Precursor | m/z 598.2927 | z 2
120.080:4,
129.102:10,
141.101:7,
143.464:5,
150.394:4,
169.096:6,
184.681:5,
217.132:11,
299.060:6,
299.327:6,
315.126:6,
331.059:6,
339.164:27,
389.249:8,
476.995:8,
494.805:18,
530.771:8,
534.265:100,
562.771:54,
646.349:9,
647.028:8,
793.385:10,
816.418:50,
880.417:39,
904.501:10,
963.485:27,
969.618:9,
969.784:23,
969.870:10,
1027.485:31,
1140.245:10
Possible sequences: {"APFSM[Oxidation]EQITR": 0.99}
Molecular formula: C51H82N14O17S; Monoisotopic mass: 1194.5703 Da; Mass error: +0.4 ppm; Bond coverage: 6 of 9; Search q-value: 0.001; Precursor neutral mass: 1194.571 Da; Stretches of unproven order: E6-Q7, I8-R10
Explained peaks:
  120.080 imm(F)
  141.101 a2
  169.096 b2
  389.249 y3
  530.771 y9-CH4SO^2+
  562.771 y9^2+
  646.349 y5
  793.385 y6
  816.418 y7-CH4SO
  880.417 y7
  963.485 y8-CH4SO
  1027.485 y8

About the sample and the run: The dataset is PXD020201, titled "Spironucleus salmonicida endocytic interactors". The sample is from Spironucleus salmonicida. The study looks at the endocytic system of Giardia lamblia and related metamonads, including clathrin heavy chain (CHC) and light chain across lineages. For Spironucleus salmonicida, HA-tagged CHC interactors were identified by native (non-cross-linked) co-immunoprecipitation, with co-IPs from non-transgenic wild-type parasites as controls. Sample conditions: extract: native anti-HA co-immunoprecipitation eluate. Digestion was done with trypsin. Data were collected on Orbitrap Fusion Lumos.